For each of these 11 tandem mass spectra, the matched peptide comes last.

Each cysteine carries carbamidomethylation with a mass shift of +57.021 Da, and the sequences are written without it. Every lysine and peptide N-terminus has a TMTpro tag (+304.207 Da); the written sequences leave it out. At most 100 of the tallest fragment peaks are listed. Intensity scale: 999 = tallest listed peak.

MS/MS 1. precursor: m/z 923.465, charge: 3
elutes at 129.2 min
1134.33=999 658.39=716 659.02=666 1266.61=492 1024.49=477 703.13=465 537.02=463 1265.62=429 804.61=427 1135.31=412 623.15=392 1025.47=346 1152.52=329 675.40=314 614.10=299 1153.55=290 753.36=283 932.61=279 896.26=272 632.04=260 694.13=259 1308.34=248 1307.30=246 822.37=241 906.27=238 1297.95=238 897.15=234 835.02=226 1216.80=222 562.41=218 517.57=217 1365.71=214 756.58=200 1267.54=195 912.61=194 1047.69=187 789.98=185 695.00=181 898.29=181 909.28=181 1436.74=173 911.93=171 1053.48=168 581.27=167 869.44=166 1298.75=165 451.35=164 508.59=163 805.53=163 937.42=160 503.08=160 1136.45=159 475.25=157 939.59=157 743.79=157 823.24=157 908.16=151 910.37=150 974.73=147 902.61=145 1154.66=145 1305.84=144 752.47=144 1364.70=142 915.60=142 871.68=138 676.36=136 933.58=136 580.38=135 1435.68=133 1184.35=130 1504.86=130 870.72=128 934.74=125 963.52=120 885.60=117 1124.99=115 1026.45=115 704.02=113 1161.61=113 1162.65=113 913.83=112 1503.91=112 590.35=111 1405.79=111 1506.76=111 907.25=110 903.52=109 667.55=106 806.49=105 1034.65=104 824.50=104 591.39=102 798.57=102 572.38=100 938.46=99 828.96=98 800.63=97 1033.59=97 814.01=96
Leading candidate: SGILEQTGATAAVLQSDTMDHYR
Match confidence: 0.99
Chemical formula: C111[13C]7H191N31[15N]2O41S; Calculated mass: 2767.3771 Da; Source protein: Acidic fibroblast growth factor intracellular-binding protein (FIBP, O43427); Organism: Homo sapiens; Residues the ladder does not order: S1-I3, E5-Q6, G8-A9, T18-M19, H21-Y22
Peak assignments: 658.39 b(11)-H2O(2+), 1024.49 y(8), 703.13 b(12)(2+), 537.02 y(14)(3+), 1265.62 y(10), 804.61 y(14)(2+) or b(5), 1025.47 y(8) 13C, 1152.52 y(9), 675.40 b(4), 1153.55 y(9) 13C, 932.61 b(6), 822.37 y(6), 1297.95 b(22)(2+), 562.41 b(3), 1047.69 y(19)(2+), 937.42 y(7), 475.25 y(3), 823.24 y(6) 13C, 752.47 b(13)(2+), 1364.70 y(11), 915.60 b(6)-NH3, 676.36 b(4) 13C, 933.58 b(6) 13C, 1435.68 y(12), 1504.86 b(13) 13C, 1161.61 b(9), 1503.91 b(13), 590.35 y(4), 1506.76 y(13), 667.55 b(11)(2+), 938.46 y(7) 13C, 1033.59 b(7)

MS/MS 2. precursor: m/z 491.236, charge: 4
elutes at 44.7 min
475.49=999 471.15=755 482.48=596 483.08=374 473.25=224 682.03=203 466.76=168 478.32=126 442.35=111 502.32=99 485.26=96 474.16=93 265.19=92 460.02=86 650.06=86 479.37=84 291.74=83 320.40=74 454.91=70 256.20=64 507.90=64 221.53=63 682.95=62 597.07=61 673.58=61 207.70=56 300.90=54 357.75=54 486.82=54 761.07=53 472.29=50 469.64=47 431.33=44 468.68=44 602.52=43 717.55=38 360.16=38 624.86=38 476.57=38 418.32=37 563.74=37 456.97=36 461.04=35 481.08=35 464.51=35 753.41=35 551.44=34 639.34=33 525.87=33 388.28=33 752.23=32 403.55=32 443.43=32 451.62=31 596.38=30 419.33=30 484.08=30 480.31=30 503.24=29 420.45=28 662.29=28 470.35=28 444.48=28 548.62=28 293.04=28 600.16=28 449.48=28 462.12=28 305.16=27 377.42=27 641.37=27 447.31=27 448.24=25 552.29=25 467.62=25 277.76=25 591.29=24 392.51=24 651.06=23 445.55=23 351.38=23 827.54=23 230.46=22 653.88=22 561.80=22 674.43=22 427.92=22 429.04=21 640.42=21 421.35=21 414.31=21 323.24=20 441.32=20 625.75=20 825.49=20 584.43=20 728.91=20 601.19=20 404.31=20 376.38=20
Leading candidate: HSANM[Oxidation]NFSNHNNVR
Match confidence: 0.99
Chemical formula: C74[13C]7H125N27[15N]2O26S; Calculated mass: 1960.9247 Da; Source protein: Erbin (ERBIN, Q96RT1); Organism: Homo sapiens; Residues the ladder does not order: N4-S8, N12-R14
Peak assignments: 682.03 y(11)(2+), 442.35 b(1), 502.32 y(4), 485.26 y(4)-NH3 or y(8)-H2O(2+), 265.19 b(2)(2+), 753.41 y(6), 639.34 y(5), 388.28 y(3), 443.43 b(1) 13C, 503.24 y(4) 13C

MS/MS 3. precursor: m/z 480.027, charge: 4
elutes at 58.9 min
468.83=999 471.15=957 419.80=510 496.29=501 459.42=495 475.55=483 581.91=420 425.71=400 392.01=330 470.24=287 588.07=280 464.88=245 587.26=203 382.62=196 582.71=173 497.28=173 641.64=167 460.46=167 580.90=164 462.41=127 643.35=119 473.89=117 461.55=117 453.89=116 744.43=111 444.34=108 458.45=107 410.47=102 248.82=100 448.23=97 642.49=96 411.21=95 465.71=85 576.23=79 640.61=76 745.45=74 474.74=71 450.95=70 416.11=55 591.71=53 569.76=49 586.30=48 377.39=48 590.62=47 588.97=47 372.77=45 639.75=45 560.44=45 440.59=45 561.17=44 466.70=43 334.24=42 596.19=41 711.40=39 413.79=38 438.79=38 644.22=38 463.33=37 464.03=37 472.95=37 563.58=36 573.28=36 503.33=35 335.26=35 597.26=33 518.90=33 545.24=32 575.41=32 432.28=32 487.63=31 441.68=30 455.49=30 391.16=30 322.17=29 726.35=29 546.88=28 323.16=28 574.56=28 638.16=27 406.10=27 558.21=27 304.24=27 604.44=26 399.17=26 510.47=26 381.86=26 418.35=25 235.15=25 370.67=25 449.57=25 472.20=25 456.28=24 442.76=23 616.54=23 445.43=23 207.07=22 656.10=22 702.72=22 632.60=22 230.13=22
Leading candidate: TKTPHTFPHSR
Match confidence: 0.99
Chemical formula: C74[13C]14H139N21[15N]4O22; Calculated mass: 1916.0878 Da; Source protein: Pericentriolar material 1 protein (PCM1, Q15154); Organism: Homo sapiens; Residues the ladder does not order: T1-K2, P4-H5, H9-S10
Peak assignments: 419.80 b(2)(2+), 496.29 y(4), 475.55 precursor-H2O(4+), 581.91 b(10)(3+), 425.71 b(6)(3+), 392.01 b(5)(3+), 470.24 b(3)(2+), 587.26 b(5)(2+), 497.28 y(4) 13C, 643.35 y(5), 744.43 y(6), 248.82 y(4)(2+) or y(6)(3+), 644.22 y(5) 13C, 399.17 y(3)

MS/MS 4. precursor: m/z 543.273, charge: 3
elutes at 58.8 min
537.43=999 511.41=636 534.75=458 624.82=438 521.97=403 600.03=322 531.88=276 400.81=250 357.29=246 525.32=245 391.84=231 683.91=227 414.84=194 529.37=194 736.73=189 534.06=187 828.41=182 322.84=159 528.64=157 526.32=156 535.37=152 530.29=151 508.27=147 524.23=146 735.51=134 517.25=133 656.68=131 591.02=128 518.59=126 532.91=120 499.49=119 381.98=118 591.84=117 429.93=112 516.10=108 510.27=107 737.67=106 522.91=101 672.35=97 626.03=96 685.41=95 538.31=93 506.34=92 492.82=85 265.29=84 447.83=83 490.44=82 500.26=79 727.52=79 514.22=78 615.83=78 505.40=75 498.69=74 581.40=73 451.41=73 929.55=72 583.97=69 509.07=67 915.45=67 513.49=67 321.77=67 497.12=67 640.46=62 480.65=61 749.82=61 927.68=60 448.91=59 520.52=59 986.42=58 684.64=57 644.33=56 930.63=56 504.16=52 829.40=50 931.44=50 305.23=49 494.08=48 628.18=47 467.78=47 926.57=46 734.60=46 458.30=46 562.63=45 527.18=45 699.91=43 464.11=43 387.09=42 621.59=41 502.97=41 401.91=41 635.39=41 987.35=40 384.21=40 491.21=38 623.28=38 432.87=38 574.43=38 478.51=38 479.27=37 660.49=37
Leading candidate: SHIASPSPCPDR
Match confidence: 0.95
Chemical formula: C62[13C]7H111N19[15N]2O22S; Calculated mass: 1626.8109 Da; Source protein: Centriole and centriolar satellite protein OFD1 (OFD1, O75665); Organism: Homo sapiens; Residues the ladder does not order: S1-H2, P6-S7, P8-C9, P10-R12
Peak assignments: 537.43 precursor-H2O(3+), 511.41 b(2)-H2O, 400.81 b(5)(2+), 357.29 b(4)(2+) or y(6)-H2O(2+), 414.84 y(7)(2+), 529.37 b(2), 828.41 y(7), 322.84 y(5)(2+), 492.82 b(7)(2+), 915.45 y(8), 986.42 y(9), 644.33 y(5), 829.40 y(7) 13C, 387.09 y(3), 987.35 y(9) 13C

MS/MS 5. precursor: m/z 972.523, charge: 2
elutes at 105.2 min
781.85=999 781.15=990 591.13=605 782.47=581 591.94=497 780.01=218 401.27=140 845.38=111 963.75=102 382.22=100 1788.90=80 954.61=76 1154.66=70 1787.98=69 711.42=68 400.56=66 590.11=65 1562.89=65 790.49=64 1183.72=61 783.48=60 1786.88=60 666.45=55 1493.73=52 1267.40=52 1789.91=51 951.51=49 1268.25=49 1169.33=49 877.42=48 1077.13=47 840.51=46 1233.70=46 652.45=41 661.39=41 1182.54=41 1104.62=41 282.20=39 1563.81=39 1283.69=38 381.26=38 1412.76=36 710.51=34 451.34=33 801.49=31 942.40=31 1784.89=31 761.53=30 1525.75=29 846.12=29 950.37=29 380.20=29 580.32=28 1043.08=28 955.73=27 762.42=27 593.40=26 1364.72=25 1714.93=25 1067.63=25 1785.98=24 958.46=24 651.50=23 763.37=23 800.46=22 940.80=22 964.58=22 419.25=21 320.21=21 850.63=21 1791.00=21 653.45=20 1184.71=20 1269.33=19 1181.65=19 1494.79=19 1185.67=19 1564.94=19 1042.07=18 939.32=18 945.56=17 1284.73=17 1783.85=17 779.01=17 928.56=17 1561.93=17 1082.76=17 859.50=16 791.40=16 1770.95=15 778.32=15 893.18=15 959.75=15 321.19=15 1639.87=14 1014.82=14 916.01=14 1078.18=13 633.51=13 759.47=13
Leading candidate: NLEESVQEMEK
Match confidence: 0.90
Chemical formula: C70[13C]14H140N16[15N]4O29S; Calculated mass: 1943.0167 Da; Source protein: Centrosomal protein of 290 kDa (CEP290, O15078); Organism: Homo sapiens; Residues the ladder does not order: V6-Q7
Peak assignments: 963.75 precursor-H2O(2+), 1154.66 y(7), 711.42 y(3), 790.49 b(4), 1493.73 b(10), 951.51 y(5)-NH3, 877.42 b(5), 840.51 y(4), 1233.70 b(8), 661.39 b(3), 1104.62 b(7), 1283.69 y(8), 1412.76 y(9), 451.34 y(1), 1525.75 y(10), 580.32 y(2), 1364.72 b(9), 1067.63 y(6), 958.46 b(6)-H2O, 419.25 b(1), 1494.79 b(10) 13C, 1284.73 y(8) 13C, 791.40 b(4) 13C

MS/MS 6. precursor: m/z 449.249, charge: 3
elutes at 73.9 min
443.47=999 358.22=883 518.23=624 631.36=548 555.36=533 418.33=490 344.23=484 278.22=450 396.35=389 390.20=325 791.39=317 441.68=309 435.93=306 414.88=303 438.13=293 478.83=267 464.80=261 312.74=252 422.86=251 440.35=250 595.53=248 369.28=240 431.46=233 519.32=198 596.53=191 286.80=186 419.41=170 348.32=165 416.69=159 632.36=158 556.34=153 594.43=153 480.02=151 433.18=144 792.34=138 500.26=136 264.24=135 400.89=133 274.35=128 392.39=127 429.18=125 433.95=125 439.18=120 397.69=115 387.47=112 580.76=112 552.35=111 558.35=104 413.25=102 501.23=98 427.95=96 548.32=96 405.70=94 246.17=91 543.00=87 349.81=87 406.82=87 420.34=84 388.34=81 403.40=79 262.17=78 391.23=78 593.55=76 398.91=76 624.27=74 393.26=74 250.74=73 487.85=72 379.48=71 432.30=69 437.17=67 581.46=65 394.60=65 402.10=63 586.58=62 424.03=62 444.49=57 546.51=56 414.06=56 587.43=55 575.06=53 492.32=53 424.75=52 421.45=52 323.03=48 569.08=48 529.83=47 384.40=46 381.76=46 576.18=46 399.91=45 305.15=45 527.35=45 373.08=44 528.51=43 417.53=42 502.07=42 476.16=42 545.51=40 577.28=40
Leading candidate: LHCLQQSR
Match confidence: 0.99
Chemical formula: C50[13C]7H97N17[15N]2O16S; Calculated mass: 1344.7257 Da; Source protein: Tectonic-like complex member MKS1 (MKS1, Q9NXB0); Organism: Homo sapiens; Residues the ladder does not order: S7-R8
Peak assignments: 443.47 precursor-H2O(3+), 358.22 b(3)(2+), 518.23 y(4), 631.36 y(5), 555.36 b(2), 418.33 b(1), 278.22 b(2)(2+), 396.35 y(6)(2+), 390.20 y(3), 791.39 y(6), 414.88 b(4)(2+), 478.83 b(5)(2+), 464.80 y(7)(2+), 519.32 y(4) 13C, 419.41 b(1) 13C, 632.36 y(5) 13C, 556.34 b(2) 13C, 792.34 y(6) 13C, 543.00 b(6)(2+), 262.17 y(2), 391.23 y(3) 13C, 527.35 a(2)

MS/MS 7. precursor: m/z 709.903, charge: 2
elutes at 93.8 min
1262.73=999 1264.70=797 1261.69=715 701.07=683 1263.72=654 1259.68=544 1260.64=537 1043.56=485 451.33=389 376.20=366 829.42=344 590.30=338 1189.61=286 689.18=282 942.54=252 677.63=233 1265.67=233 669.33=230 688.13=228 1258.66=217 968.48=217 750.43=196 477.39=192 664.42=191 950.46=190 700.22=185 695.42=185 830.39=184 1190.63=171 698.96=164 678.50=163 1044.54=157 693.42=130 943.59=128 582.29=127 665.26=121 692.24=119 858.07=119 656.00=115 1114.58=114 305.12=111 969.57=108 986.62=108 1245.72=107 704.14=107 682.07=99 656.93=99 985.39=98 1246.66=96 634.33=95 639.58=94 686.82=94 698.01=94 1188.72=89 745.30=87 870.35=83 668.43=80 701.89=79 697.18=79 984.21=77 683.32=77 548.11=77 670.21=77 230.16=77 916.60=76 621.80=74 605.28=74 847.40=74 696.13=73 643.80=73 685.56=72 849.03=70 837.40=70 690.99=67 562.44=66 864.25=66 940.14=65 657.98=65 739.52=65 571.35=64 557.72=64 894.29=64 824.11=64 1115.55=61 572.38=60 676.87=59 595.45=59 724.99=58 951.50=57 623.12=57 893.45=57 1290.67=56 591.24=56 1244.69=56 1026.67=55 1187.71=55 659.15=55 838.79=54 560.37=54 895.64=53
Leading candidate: ATLCSMK
Match confidence: 0.99
Chemical formula: C48[13C]14H109N11[15N]4O17S2; Calculated mass: 1417.7918 Da; Source protein: Adenomatous polyposis coli protein (APC, P25054); Organism: Homo sapiens; Residues the ladder does not order: none
Peak assignments: 701.07 precursor-H2O(2+), 1043.56 y(6), 451.33 y(1), 376.20 b(1), 829.42 y(4), 590.30 b(3), 942.54 y(5), 669.33 y(3), 968.48 b(6), 750.43 b(4), 477.39 b(2), 950.46 b(6)-H2O, 830.39 y(4) 13C, 1044.54 y(6) 13C, 943.59 y(5) 13C, 582.29 y(2), 969.57 b(6) 13C, 670.21 y(3) 13C, 837.40 b(5), 562.44 a(3), 951.50 b(6)-H2O 13C, 591.24 b(3) 13C

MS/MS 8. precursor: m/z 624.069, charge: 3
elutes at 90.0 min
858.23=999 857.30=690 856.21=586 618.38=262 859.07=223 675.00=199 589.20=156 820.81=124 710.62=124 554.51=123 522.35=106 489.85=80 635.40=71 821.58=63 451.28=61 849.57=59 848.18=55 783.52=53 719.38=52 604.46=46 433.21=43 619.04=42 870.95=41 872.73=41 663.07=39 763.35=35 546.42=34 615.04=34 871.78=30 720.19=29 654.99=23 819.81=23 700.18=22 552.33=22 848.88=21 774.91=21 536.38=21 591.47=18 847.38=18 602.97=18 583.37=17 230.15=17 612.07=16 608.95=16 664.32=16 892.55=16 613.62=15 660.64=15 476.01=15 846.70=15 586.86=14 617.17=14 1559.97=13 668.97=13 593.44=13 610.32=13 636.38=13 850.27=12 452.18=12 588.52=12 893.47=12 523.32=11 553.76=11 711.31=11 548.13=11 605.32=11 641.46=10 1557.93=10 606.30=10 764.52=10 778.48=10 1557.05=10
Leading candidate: QLKEQLAK
Match confidence: 0.90
Also possible: QLKEQIAK, probability 0.05
Leucine and isoleucine cannot be told apart here.
Chemical formula: C66[13C]21H151N15[15N]6O22; Calculated mass: 1869.1869 Da; Residues the ladder does not order: none
Peak assignments, taking the likeliest candidate: 675.00 b(6)(2+), 710.62 b(7)(2+) or y(7)-H2O(2+), 554.51 b(4)(2+), 522.35 y(2), 489.85 b(3)(2+), 635.40 y(3), 451.28 y(1), 719.38 y(7)(2+), 433.21 b(1), 663.07 y(6)(2+), 763.35 y(4), 546.42 b(2), 636.38 y(3) 13C, 452.18 y(1) 13C, 523.32 y(2) 13C, 764.52 y(4) 13C

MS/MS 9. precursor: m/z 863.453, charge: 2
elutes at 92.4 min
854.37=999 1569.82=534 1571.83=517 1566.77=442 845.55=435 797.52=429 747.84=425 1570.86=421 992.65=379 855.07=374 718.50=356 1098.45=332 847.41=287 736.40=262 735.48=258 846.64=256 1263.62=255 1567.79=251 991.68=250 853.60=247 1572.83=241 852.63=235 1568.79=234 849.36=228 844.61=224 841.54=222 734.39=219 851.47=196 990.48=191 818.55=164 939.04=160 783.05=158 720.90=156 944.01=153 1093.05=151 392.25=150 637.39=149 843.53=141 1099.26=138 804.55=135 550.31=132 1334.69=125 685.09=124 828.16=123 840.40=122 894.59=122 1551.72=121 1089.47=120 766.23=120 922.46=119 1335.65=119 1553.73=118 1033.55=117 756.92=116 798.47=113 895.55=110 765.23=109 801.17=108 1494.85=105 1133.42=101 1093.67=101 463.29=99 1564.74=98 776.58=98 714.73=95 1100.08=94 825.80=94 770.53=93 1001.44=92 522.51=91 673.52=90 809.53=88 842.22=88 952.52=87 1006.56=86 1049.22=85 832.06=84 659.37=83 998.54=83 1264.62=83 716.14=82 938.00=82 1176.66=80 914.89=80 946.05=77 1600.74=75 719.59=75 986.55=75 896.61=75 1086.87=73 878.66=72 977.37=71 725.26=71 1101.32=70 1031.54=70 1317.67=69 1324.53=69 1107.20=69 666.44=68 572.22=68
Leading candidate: SASSVEGPGGALYAR
Match confidence: 0.99
Chemical formula: C68[13C]7H121N19[15N]2O25; Calculated mass: 1724.9018 Da; Source protein: Scavenger receptor class F member 2 (SCARF2, Q96GP6); Organism: Homo sapiens; Residues the ladder does not order: E6-G7, P8-G10, A11-A14
Peak assignments: 854.37 precursor-H2O(2+), 718.50 b(5)-H2O, 847.41 b(6)-H2O, 736.40 b(5), 1263.62 y(13), 990.48 y(10), 392.25 b(1), 637.39 b(4), 804.55 y(8), 550.31 b(3), 1334.69 y(14), 1551.72 b(14), 1089.47 y(11), 922.46 b(7), 1335.65 y(14) 13C, 1133.42 b(10), 463.29 b(2), 1001.44 b(8)-H2O, 522.51 y(4) or a(3), 1264.62 y(13) 13C, 1176.66 y(12), 719.59 b(5)-H2O 13C

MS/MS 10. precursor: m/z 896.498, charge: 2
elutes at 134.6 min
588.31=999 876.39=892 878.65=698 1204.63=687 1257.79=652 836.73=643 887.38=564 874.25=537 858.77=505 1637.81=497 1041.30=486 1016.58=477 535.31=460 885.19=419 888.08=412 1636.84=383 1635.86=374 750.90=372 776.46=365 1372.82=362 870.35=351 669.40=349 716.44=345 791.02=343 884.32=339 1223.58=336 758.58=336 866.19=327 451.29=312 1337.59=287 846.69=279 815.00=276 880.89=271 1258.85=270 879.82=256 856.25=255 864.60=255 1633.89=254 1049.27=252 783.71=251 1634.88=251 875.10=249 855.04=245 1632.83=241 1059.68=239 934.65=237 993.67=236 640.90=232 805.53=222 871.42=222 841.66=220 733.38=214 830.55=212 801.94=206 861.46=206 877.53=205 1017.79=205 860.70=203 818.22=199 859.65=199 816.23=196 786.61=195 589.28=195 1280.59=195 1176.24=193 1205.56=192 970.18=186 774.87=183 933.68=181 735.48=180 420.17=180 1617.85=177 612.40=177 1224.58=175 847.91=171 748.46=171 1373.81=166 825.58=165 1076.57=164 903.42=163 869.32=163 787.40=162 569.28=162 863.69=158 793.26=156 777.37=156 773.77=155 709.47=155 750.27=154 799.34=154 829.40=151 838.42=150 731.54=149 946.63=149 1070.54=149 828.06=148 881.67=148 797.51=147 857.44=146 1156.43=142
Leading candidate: DDQILGLTSQLER
Match confidence: 0.98
Chemical formula: C70[13C]7H131N19[15N]2O27; Calculated mass: 1790.9699 Da; Source protein: TBC1 domain family member 2B (TBC1D2B, Q9UPU7); Organism: Homo sapiens; Residues the ladder does not order: Q3-I4, T8-E12
Peak assignments: 1257.79 y(11), 887.38 precursor-H2O(2+), 1016.58 y(9), 535.31 b(2), 776.46 b(4), 1372.82 y(12), 1258.85 y(11) 13C, 1059.68 b(7), 733.38 y(6), 861.46 a(5), 420.17 b(1), 1617.85 b(12), 748.46 a(4), 1373.81 y(12) 13C, 903.42 y(8), 777.37 b(4) 13C, 946.63 b(6)

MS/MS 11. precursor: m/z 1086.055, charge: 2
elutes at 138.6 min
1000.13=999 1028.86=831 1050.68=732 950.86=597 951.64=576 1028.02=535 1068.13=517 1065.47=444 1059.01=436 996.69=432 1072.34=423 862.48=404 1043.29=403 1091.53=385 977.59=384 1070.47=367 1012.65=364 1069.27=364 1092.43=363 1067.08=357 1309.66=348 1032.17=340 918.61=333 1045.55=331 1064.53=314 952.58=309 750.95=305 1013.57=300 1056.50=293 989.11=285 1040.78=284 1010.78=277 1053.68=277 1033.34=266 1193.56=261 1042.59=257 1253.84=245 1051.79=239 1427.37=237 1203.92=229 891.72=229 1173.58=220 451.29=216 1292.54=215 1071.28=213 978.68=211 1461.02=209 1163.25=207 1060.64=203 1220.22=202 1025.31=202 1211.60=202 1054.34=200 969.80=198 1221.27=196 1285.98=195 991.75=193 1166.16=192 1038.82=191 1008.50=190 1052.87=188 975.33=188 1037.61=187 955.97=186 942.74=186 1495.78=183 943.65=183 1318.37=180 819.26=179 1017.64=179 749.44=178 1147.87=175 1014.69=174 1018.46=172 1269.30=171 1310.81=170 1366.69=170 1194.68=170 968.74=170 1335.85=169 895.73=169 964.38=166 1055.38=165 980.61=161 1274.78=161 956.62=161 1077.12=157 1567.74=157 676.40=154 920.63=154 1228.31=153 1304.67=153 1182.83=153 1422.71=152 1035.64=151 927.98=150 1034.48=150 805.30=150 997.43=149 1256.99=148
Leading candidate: GNEAELYIDIGAYGEPR
Match confidence: 0.90
Chemical formula: C90[13C]7H148N22[15N]2O32; Calculated mass: 2170.0867 Da; Source protein: Delta(24)-sterol reductase (DHCR24, Q15392); Organism: Homo sapiens; Residues the ladder does not order: G1-A4, Y7-I8, G11-R17
Peak assignments: 862.48 y(8), 977.59 y(9), 1309.66 b(9), 918.61 b(6), 1064.53 b(7)-NH3, 1053.68 a(7), 1253.84 y(11), 978.68 y(9) 13C, 1495.78 y(13), 749.44 y(7), 1310.81 b(9) 13C, 1366.69 y(12), 1077.12 precursor-H2O(2+), 676.40 b(4), 1422.71 b(10), 805.30 b(5)

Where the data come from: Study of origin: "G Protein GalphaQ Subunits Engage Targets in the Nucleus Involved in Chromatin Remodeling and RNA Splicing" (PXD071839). Species of origin: Homo sapiens. Proximity labeling screen to identify signaling partners of the G protein alpha subunit Galphaq in HEK293A cells using TurboID fused to wild-type or constitutively active (Q209L) Galphaq, with a plasma membrane-targeted TurboID-CaaX as a non-specific control, each in triplicate. Biotinylated proteins were captured by streptavidin and quantified by TMT10plex multiplexed LC-MS/MS. Conditions of this sample: strain: HEK293A; material: cells; extract: streptavidin pulldown of biotinylated proteins; multiplexed conditions: Galphaq(Q209L)-TurboID, Galphaq(wild type)-TurboID, TurboID-CaaX control. The enzyme used for digestion was trypsin. The fragmentation method was CID, and the measurements were made on Orbitrap Fusion. The fragment scans are low resolution (about ±0.5 m/z).